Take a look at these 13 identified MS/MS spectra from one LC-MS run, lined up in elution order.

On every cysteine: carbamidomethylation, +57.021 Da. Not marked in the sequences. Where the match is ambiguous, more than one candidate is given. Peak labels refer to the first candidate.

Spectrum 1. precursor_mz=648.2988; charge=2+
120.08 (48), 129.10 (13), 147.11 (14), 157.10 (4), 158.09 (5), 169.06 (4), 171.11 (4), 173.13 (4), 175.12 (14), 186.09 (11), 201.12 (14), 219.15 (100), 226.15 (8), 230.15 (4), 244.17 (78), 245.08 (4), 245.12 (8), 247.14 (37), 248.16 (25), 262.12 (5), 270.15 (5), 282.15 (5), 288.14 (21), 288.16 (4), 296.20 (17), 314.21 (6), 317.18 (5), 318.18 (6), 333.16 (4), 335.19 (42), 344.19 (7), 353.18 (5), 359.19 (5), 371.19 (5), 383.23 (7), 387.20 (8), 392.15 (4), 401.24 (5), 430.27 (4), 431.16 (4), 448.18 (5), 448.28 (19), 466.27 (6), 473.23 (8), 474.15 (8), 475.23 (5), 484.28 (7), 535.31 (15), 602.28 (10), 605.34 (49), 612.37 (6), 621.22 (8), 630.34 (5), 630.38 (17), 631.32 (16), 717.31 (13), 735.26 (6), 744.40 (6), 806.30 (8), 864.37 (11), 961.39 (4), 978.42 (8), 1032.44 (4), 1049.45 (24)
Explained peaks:
120.08	Imm-F
129.10	y1-H2O
147.11	y1
158.09	internal AN-CO
171.11	internal VA
186.09	internal AN
219.15	a2
226.15	y2-H2O
244.17	y2
245.08	internal DE
247.14	b2
262.12	internal NF
318.18	b3
333.16	internal ANF
359.19	y3
392.15	internal FDE
448.18	internal ANFD
473.23	y4
474.15	internal DEND
602.28	y5
717.31	y6
864.37	y7
961.39	y8-NH3
978.42	y8
1032.44	y9-NH3
1049.45	y9
Interpretation: FVANFDENDPK (confident, 99%)
Observed mass: 1294.583 Da
Residues the ladder does not order: F1-V2

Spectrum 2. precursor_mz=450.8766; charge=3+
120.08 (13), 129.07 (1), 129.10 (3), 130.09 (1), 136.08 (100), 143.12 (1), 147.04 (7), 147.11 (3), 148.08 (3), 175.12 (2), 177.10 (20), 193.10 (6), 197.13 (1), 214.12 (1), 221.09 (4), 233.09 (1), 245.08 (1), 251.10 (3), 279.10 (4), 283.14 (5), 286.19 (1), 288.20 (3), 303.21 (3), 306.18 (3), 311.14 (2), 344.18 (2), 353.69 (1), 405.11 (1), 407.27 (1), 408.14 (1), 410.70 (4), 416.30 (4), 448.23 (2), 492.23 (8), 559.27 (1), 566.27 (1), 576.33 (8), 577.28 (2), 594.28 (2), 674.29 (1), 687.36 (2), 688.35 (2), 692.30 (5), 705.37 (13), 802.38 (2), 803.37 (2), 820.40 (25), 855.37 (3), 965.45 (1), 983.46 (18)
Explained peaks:
120.08	Imm-F
129.10	y1-H2O
130.09	y1-NH3
136.08	Imm-Y
147.11	y1
193.10	a2
221.09	b2
245.08	internal DE
251.10	internal YD-CO
279.10	internal YD
283.14	internal FY-CO
286.19	y2-NH3
303.21	y2
311.14	internal FY
344.18	y5-H2O^2
405.11	internal DEC
408.14	internal YDE
410.70	y6^2
416.30	y3
492.23	y7^2
559.27	internal ECLR
576.33	y4
594.28	y9^2
687.36	y5-H2O
688.35	y5-NH3
705.37	y5
802.38	y6-H2O
803.37	y6-NH3
820.40	y6
965.45	y7-H2O
983.46	y7
Interpretation: YGFYDECLRK (confident, 99%)
Observed mass: 1349.608 Da
Residues the ladder does not order: none

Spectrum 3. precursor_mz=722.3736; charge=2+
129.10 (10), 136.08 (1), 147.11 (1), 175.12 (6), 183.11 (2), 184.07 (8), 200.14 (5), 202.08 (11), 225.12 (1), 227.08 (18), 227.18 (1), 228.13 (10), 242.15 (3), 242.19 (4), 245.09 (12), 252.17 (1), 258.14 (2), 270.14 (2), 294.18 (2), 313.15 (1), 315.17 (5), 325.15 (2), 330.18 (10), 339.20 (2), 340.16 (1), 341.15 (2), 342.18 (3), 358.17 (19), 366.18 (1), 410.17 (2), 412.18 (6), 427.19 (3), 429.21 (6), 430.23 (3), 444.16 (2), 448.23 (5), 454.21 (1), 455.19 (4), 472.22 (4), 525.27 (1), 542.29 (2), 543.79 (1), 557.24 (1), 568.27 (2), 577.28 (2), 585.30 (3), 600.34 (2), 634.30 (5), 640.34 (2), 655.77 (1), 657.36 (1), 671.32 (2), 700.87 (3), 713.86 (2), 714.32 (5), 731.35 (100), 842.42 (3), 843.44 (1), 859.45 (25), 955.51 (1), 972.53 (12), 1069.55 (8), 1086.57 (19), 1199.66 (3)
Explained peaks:
175.12	y1
200.14	internal NL-CO
227.08	b2-H2O
228.13	internal NL
242.19	internal LK
245.09	b2
330.18	a3
340.16	b3-H2O
341.15	b3-NH3
342.18	internal NLN
358.17	b3
366.18	y6^2
430.23	y7^2
444.16	internal PGEC
448.23	y3
454.21	b4-H2O
455.19	b4-NH3
472.22	b4
543.79	y9^2
557.24	internal PGECL
568.27	b5-NH3
577.28	y4
585.30	b5
600.34	y10^2
634.30	y5
657.36	y11^2
713.86	prec-NH3^2
714.32	y6-NH3
731.35	y6
842.42	y7-NH3
859.45	y7
955.51	y8-NH3
972.53	y8
1069.55	y9-NH3
1086.57	y9
1199.66	y10
Interpretation: [+43.0058]-SNLNLKPGECLR (confident, 99%)
Observed mass: 1442.733 Da
Residues the ladder does not order: C10-L11

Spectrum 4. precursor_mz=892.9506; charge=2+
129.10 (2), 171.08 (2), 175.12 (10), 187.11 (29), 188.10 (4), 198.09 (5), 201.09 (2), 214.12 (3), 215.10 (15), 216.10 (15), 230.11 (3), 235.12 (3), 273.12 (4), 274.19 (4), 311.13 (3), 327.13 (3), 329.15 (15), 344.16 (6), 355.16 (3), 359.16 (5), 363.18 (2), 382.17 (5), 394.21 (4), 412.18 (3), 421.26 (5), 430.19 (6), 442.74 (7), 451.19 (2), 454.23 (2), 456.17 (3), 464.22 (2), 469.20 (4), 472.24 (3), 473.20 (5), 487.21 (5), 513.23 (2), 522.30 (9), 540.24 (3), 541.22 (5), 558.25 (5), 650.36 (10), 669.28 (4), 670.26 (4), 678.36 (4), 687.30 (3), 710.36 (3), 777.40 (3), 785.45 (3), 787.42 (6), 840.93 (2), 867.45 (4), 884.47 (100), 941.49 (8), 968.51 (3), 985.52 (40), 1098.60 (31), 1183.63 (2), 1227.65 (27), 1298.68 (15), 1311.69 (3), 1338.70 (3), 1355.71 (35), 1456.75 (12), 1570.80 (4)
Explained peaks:
175.12	y1
187.11	a2
188.10	internal NT-CO
198.09	internal NT-H2O
201.09	internal AE
214.12	internal VN
215.10	b2
216.10	internal NT
230.11	internal QT
235.12	internal PH
273.12	internal NTG
274.19	y2
311.13	b3-H2O
329.15	b3
344.16	internal NTGA
359.16	internal TGAE
363.18	internal PHQ
412.18	b4-H2O
421.26	y3
430.19	b4
464.22	internal TPHQ
469.20	b5-H2O
487.21	b5
522.30	y4
540.24	b6-H2O
541.22	b6-NH3
558.25	b6
650.36	y5
669.28	b7-H2O
670.26	b7-NH3
678.36	y12^2
687.30	b7
710.36	internal PHQTFV
777.40	y14-NH3^2
787.42	y6
867.45	y7-NH3
884.47	y7
985.52	y8
1098.60	y9
1227.65	y10
1298.68	y11
1355.71	y12
1456.75	y13
1570.80	y14
Interpretation: DVNTGAELTPHQTFVR (confident, 99%)
Observed mass: 1783.887 Da
Residues the ladder does not order: D1-V2

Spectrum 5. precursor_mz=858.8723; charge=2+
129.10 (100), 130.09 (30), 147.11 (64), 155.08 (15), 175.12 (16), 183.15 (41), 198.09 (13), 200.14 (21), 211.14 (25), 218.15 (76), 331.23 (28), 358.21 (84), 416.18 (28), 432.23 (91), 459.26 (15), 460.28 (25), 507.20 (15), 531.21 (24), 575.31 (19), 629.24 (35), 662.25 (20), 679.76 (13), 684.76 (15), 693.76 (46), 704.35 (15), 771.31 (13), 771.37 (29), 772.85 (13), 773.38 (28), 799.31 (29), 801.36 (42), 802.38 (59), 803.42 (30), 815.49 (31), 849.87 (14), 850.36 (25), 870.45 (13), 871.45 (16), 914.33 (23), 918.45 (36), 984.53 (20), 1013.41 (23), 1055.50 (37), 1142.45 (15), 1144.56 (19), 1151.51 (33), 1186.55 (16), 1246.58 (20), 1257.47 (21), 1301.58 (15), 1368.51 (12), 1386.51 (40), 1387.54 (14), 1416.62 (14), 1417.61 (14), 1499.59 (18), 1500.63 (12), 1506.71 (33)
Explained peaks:
129.10	y1-H2O
130.09	y1-NH3
147.11	y1
200.14	y2-H2O
218.15	y2
331.23	y3
416.18	b4
460.28	y4
507.20	b9^2
531.21	b5
575.31	y5
629.24	b11^2
662.25	b6
684.76	b12-H2O^2
693.76	b12^2
704.35	y6
771.31	a7
772.85	y13^2
799.31	b7
801.36	y14^2
803.42	y7
849.87	prec-H2O^2
850.36	prec-NH3^2
914.33	b8
918.45	y8
1013.41	b9
1055.50	y9
1142.45	b10
1186.55	y10
1257.47	b11
1301.58	y11
1368.51	b12-H2O
1386.51	b12
1499.59	b13
Interpretation: N[+0.9840]GKDDMHDVEDELAK (confident, 99%)
Observed mass: 1715.730 Da
Residues the ladder does not order: K3-D4

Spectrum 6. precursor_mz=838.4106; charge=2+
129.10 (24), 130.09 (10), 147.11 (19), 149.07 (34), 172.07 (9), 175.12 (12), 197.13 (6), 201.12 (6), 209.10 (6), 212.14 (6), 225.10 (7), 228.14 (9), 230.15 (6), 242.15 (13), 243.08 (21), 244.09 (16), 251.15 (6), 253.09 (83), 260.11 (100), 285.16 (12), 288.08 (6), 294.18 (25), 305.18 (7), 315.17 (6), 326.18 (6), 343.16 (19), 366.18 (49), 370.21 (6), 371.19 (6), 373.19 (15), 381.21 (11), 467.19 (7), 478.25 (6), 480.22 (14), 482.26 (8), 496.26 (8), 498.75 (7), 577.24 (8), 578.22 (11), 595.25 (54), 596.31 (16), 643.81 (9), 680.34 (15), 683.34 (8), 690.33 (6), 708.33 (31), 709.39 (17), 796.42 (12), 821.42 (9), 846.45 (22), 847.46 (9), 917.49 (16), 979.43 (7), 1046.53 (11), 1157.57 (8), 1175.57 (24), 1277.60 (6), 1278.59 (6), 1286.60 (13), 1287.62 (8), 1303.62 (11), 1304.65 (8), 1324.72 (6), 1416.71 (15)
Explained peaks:
129.10	y1-H2O
130.09	y1-NH3
147.11	y1
243.08	b2-NH3
260.11	b2
294.18	y2
370.21	internal QLQ
371.19	internal LQE
373.19	b3
381.21	y3
482.26	y4
596.31	y5
643.81	y11-NH3^2
709.39	y6
846.45	y7
917.49	y8
1046.53	y9
1157.57	y10-H2O
1175.57	y10
1277.60	b11-H2O
1278.59	b11-NH3
1286.60	y11-NH3
1303.62	y11
1416.71	y12
Interpretation: MQLQEEAHLNTSFK (confident, 99%)
Observed mass: 1674.807 Da
Residues the ladder does not order: M1-Q2

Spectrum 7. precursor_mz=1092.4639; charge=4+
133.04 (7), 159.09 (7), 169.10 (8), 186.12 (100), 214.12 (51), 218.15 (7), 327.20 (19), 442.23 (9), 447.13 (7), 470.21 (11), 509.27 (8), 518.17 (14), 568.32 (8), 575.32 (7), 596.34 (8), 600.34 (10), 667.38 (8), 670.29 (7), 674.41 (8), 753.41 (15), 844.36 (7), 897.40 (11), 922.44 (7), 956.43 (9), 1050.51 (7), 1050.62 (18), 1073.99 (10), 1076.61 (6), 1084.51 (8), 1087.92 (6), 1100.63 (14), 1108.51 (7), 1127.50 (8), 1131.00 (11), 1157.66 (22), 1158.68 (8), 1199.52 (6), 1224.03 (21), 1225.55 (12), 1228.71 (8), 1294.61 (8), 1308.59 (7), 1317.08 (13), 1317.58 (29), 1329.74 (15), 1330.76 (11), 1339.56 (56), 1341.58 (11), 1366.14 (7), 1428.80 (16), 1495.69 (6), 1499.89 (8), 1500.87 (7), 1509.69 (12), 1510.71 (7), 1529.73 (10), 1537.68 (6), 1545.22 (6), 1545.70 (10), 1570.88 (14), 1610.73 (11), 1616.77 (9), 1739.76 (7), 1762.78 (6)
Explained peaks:
133.04	Imm-C(cam)
159.09	Imm-W
186.12	a2
214.12	b2
218.15	y2
327.20	b3
442.23	b4
447.13	internal DCGN
509.27	y4
670.29	y11^2
844.36	b8
897.40	y7
956.43	y16^2
1127.50	y9
1131.00	y19^2
1224.03	y20^2
1308.59	y22-NH3^2
1317.08	y22^2
1317.58	y22^2 M+1
1339.56	y11
1509.69	y13
Interpretation: NVIDCGNAGSCEGGNDLSVWDYAHQHGIPDETCNNYQAK via the M+1 peak (probable, 90%)
Observed mass: 4365.826 Da (M+1 peak)
Residues the ladder does not order: N1-V2, C5-A8, G9-L17, S18-V19, D21-A23, H24-H26, G27-I28, P29-D30, E31-T32, C33-N35, Y36-Q37, A38-K39

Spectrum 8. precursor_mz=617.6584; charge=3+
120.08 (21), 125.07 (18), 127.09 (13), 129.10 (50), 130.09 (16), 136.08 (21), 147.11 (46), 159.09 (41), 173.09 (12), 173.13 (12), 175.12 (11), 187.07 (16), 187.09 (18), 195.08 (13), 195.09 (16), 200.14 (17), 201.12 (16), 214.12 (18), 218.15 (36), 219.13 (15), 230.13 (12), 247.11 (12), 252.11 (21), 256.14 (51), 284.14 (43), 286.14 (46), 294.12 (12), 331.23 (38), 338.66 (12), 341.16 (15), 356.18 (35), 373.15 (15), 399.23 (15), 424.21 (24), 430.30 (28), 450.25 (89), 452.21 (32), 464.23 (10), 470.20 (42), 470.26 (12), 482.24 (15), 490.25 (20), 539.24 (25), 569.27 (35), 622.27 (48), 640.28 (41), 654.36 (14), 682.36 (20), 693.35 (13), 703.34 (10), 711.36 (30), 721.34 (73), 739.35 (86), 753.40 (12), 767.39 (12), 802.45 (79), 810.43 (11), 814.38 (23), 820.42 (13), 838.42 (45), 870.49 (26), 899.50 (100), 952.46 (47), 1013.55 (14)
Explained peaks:
129.10	y1-H2O
130.09	y1-NH3
147.11	y1
159.09	Imm-W
187.07	internal GE
195.09	internal GH
200.14	y2-H2O
201.12	y2-NH3
214.12	internal VN
218.15	y2
230.13	a2
256.14	internal PW-CO
284.14	internal PW
286.14	internal GEV
331.23	y3
341.16	internal PWG
373.15	internal WGE
399.23	internal GEVL
424.21	a4
430.30	y4
450.25	y8^2
452.21	b4
470.20	internal PWGE
539.24	b5
569.27	internal PWGEV
622.27	b6-H2O
640.28	b6
682.36	internal PWGEVL
711.36	a7
721.34	b7-H2O
739.35	b7
802.45	y7
820.42	b8-H2O
838.42	b8
899.50	y8
952.46	b9
1013.55	y9
Interpretation: AWGHSTVVNPWGEVLAK (confident, 99%)
Observed mass: 1849.953 Da
Residues the ladder does not order: A1-H4, W11-E13

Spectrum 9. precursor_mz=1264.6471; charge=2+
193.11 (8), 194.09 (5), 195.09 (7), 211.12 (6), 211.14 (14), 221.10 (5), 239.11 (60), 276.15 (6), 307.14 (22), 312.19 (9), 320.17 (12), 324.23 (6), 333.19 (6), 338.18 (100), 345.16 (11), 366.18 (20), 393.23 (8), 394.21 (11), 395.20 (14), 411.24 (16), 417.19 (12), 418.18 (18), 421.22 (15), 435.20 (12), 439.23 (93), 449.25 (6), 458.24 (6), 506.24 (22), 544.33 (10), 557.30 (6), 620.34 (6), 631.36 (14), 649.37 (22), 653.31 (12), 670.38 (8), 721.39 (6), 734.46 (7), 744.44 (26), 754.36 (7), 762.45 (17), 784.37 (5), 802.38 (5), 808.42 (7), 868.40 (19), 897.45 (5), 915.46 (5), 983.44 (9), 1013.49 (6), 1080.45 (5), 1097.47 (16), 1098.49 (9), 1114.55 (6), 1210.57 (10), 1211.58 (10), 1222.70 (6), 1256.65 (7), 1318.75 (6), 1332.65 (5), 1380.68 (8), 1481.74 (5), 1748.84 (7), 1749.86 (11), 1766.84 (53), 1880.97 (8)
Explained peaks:
211.12	internal HT-CO
211.14	internal PL
221.10	internal HT-H2O
239.11	internal HT
307.14	y2
312.19	internal TPL
320.17	b3-H2O
324.23	internal PLL
338.18	b3
411.24	a4
417.19	y3-H2O
418.18	y3-NH3
421.22	b4-H2O
435.20	y3
439.23	b4
449.25	internal HTPL
506.24	y4
557.30	internal PSTTGL
631.36	b6-H2O
649.37	b6
653.31	y5
734.46	a7
744.44	b7-H2O
754.36	y6
762.45	b7
868.40	y7
1080.45	y9-NH3
1097.47	y9
1318.75	b13
1748.84	y16-H2O
1749.86	y16-H2O M+1
1766.84	y16
Interpretation: TVHTPLLPSTTGLLNDNTFAQCK (probable, 95%)
Observed mass: 2527.280 Da
Residues the ladder does not order: T1-H3, P5-L6, P8-L13, N15-D16, C22-K23

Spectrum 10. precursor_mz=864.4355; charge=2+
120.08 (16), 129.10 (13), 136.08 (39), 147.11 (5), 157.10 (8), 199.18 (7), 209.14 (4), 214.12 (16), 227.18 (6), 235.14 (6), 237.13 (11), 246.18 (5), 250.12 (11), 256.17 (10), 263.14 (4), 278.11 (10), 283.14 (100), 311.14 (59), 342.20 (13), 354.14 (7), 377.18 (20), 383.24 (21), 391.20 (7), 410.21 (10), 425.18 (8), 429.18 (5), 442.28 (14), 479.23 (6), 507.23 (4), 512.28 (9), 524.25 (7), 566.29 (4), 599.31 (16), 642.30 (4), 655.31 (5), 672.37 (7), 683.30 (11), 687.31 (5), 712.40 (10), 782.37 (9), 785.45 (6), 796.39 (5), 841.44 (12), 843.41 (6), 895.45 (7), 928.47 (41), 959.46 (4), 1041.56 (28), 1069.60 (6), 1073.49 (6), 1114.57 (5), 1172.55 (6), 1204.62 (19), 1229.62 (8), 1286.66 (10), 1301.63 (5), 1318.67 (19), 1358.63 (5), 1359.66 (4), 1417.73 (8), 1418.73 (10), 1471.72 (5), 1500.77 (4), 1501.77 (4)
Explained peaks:
120.08	Imm-F
129.10	y1-H2O
136.08	Imm-Y
147.11	y1
209.14	internal HV-CO
214.12	internal VN
235.14	internal YV-CO
237.13	internal HV
246.18	y2
250.12	internal NY-CO
263.14	internal YV
278.11	internal NY
283.14	a2
311.14	b2
354.14	internal SEH
377.18	internal YVN
383.24	y3
391.20	internal NYL
410.21	b3
507.23	b4-NH3
512.28	y4
524.25	b4
599.31	y5
687.31	b5
712.40	y6
841.44	y7
928.47	y8
1041.56	y9
1204.62	y10
1301.63	y11-NH3
1318.67	y11
1417.73	y12
1418.73	y12 M+1
Interpretation: FYVNYLSELSEHVK (confident, 99%)
Observed mass: 1726.856 Da
Residues the ladder does not order: F1-Y2

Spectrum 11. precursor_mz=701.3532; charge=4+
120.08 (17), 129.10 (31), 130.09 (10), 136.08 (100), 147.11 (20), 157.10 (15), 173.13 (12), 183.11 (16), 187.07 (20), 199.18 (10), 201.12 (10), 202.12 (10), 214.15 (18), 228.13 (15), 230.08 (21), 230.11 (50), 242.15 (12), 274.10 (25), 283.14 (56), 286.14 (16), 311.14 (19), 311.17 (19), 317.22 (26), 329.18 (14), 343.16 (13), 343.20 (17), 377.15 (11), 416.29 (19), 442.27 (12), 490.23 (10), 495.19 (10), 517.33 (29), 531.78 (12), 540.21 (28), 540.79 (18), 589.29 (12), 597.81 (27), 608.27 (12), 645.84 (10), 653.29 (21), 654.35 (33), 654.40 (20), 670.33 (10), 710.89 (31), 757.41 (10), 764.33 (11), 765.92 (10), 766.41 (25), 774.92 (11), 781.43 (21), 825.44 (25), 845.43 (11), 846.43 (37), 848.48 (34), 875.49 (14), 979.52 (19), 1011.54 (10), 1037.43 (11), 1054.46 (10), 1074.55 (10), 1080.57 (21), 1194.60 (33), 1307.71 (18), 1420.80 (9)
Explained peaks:
120.08	Imm-F
129.10	y1-H2O
130.09	y1-NH3
136.08	Imm-Y
147.11	y1
157.10	internal VG
173.13	internal VT-CO
183.11	internal VT-H2O
187.07	internal GE
201.12	internal VT
202.12	internal TQ-CO
214.15	internal LQ-CO
228.13	internal NL
230.08	internal DN
230.11	internal TQ
242.15	internal LQ
274.10	internal SGE
283.14	a2
286.14	internal GEV
311.14	b2
311.17	internal LQS-H2O
317.22	y3
329.18	internal LQS
343.16	internal DNL
343.20	internal TQL
377.15	internal FDN
416.29	y4
442.27	internal VTQL
490.23	internal FDNL
517.33	y5
531.78	y10-H2O^2
540.21	b4
540.79	y10^2
589.29	y11-NH3^2
597.81	y11^2
645.84	y12-NH3^2
653.29	b5
654.35	y12^2
654.40	y6
710.89	y13^2
764.33	b6-NH3
765.92	y14-H2O^2
766.41	y14-NH3^2
774.92	y14^2
825.44	y15^2
848.48	y8
979.52	y9
1011.54	y19^2
1037.43	b9-NH3
1054.46	b9
1080.57	y10
1194.60	y11
1307.71	y12
1420.80	y13
Interpretation: YFDNLQSGEVTQLLNTMGHHTVGLK (confident, 99%)
Observed mass: 2801.384 Da
Residues the ladder does not order: Y1-F2, D3-N4, S7-E9, G18-H19, G23-L24

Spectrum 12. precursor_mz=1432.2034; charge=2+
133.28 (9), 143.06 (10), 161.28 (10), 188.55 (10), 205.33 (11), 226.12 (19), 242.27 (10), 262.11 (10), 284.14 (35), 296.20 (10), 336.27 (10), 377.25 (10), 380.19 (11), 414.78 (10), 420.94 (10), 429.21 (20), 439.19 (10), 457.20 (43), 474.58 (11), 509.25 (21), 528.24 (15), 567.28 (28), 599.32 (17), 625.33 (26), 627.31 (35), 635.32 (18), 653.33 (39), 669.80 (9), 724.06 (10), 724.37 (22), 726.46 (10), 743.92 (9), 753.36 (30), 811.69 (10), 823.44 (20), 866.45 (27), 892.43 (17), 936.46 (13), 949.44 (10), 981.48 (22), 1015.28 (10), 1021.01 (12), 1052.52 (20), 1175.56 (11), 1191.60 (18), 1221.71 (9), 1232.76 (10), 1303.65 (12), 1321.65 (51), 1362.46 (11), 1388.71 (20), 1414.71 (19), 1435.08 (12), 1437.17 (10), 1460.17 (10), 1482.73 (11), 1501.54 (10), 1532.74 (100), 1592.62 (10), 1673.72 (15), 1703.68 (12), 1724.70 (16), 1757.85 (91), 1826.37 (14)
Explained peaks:
226.12	internal GAP
380.19	internal PNPA
509.25	internal PWPQ
567.28	y5
599.32	a8
627.31	b8
724.37	b9
753.36	y6
823.44	b10
866.45	y7
981.48	y8
1021.01	y18^2
1052.52	y9
1303.65	y12-H2O
1321.65	y12
1532.74	y14
1757.85	y16
Interpretation: VAPSSGGAPVPWPQPNPATADIWGDFTK (probable, 90%)
Observed mass: 2862.392 Da
Residues the ladder does not order: V1-A8, P11-W12, P13-Q14, P15-N16, P17-T19, G24-K28

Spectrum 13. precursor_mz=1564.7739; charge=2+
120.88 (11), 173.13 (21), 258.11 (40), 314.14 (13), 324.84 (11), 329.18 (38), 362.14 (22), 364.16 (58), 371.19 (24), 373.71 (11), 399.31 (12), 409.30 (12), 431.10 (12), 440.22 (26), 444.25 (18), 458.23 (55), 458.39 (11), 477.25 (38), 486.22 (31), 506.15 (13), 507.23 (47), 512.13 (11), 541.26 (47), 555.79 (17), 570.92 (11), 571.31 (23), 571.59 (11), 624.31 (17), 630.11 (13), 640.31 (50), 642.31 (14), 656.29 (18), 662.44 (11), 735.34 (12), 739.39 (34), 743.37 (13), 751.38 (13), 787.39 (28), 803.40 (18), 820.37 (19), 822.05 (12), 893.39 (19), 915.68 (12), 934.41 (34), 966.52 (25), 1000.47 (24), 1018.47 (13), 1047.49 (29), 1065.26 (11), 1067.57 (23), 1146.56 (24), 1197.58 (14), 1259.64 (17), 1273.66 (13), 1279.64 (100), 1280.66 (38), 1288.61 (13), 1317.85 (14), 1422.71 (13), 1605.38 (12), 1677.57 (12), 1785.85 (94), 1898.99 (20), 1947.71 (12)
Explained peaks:
173.13	a2
258.11	internal QE
314.14	internal PDT
329.18	b3
364.16	y3
371.19	internal LQE
440.22	b4-H2O
458.23	b4
477.25	y4
486.22	internal QELD
507.23	internal PFFD
541.26	internal PDTNI
571.31	b5
640.31	y5
739.39	y6
787.39	b7
966.52	y8
1000.47	b10-H2O
1018.47	b10
1067.57	y9
1279.64	y11
1785.85	y15
Interpretation: SLQELDTSSGVLLPFFDPDTNIVYLCGK (probable, 90%)
Observed mass: 3127.533 Da
Residues the ladder does not order: S1-Q3, D6-T7, S8-G10, V11-L13, P14-D17, P18-D19, N21-I22, C26-K28

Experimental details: Source organism: Homo sapiens. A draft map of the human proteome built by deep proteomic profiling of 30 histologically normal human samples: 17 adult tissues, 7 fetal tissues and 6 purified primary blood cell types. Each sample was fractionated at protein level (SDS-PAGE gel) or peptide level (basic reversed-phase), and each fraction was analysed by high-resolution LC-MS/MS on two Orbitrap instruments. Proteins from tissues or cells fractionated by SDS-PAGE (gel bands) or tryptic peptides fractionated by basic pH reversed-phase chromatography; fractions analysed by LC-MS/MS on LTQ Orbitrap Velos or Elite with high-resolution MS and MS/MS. The sample: clinical group: histologically normal; time: adult; material: monocytes; extract: basic reversed-phase peptide fractionation; method: basic reversed-phase fractionation, LTQ Orbitrap Elite; fraction: 02. These are HCD spectra.